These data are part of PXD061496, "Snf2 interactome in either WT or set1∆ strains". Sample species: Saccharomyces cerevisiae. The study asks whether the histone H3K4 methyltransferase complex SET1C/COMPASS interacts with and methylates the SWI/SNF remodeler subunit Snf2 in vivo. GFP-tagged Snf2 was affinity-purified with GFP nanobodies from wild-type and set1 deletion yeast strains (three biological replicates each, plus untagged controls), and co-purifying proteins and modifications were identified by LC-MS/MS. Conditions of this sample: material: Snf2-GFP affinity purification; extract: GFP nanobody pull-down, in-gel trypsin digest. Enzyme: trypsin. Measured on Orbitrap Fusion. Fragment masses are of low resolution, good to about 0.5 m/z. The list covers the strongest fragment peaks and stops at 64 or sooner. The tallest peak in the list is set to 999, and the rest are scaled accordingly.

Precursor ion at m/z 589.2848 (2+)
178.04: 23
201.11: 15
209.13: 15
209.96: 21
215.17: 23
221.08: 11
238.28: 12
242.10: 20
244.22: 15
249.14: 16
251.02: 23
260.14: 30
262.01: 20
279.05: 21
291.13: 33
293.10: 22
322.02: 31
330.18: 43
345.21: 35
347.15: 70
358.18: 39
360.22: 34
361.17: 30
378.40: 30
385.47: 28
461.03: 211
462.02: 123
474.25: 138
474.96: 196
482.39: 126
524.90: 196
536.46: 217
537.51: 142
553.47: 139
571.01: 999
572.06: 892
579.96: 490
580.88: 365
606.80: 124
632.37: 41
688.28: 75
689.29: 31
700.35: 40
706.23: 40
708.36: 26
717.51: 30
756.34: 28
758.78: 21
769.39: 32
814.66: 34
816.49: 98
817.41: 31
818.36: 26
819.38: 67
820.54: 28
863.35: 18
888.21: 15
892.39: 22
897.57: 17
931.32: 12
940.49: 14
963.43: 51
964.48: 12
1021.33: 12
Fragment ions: 347.15 y2; 461.03 y3; 688.28 y5; 816.49 y6; 963.43 y7; 482.39 y7 2+; 215.17 b2; 717.51 b6; 330.18 y2-NH3; 700.35 b6-NH3; 579.96 prec-H2O 2+; 689.29 y5 isotope; 817.41 y6 isotope; 964.48 y7 isotope
ID: ITM[Oxidation]QNLND[Carbamidomethyl]R (confidence 0.35); alternatively LTM[Oxidation]QNLND[Carbamidomethyl]R (confidence 0.30); alternatively other (confidence 0.35)
The sequence fits with Ile and with Leu.